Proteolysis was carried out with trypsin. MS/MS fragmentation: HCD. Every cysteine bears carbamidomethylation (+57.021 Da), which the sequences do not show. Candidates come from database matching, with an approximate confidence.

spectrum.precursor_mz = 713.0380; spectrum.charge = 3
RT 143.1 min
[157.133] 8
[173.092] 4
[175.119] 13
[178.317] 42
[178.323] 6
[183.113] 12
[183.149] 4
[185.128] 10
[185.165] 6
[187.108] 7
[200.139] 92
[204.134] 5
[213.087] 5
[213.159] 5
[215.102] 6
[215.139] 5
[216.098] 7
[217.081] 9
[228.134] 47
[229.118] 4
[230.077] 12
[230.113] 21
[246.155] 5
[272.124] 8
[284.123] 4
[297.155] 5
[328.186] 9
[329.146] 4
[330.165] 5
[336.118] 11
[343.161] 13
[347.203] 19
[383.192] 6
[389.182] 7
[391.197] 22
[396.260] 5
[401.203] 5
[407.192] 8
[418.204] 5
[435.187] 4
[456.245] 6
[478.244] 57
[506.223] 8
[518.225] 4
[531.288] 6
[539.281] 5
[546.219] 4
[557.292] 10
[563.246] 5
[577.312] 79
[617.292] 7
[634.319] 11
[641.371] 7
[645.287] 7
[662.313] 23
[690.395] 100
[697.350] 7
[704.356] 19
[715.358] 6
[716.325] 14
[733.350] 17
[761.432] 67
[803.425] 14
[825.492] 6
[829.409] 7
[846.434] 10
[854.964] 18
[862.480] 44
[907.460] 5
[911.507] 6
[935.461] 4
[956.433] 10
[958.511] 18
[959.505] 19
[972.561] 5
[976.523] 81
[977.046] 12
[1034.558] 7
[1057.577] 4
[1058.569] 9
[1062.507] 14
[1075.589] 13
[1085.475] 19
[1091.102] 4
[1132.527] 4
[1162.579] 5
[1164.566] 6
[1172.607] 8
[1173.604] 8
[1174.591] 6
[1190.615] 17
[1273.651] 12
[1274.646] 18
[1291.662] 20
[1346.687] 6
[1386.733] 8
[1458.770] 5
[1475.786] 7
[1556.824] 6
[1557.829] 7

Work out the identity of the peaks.
157.13 internal AL-CO, 173.09 internal TA, 175.12 y1, 185.13 internal AL, 185.17 internal LV-CO, 187.11 internal DV-CO, 200.14 a2, 213.16 internal LV, 215.10 internal DV, 215.14 internal LT, 216.10 internal NT, 217.08 internal TD, 228.13 b2, 246.16 y2, 272.12 internal DGV, 329.15 internal DVN, 330.17 internal LTD, 336.12 internal YDG, 343.16 internal DGVA, 347.20 y3, 391.20 b3, 401.20 internal ALTD, 435.19 internal YDGV, 478.24 y4, 506.22 b4, 546.22 b5-NH3, 563.25 b5, 577.31 y5, 634.32 a6, 645.29 b6-NH3, 662.31 b6, 690.40 y6, 716.33 b7-NH3, 733.35 b7, 761.43 y7, 829.41 b8-NH3, 846.43 b8, 862.48 y8, 958.51 y9-H2O, 959.51 y9-NH3, 976.52 y9, 1057.58 y10-H2O, 1058.57 y10-NH3, 1062.51 b10, 1075.59 y10, 1172.61 y11-H2O, 1173.60 y11-H2O M+1, 1190.62 y11, 1273.65 y12-H2O, 1274.65 y12-NH3, 1291.66 y12, 1386.73 y13-H2O, 1458.77 y14-NH3, 1475.79 y14, 1557.83 y15-NH3

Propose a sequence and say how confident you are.
NLYDGVALTDVNTALVMTAR (confidence 0.99)
Apparently also in the isolation window: TQLDVIIDPLGKPIPFGEIVGDADAKK (4+, m/z 713.15): 230.11 b2, 557.29 b5, 704.36 y7, 803.43 y8, 1346.69 y13, 1556.82 y15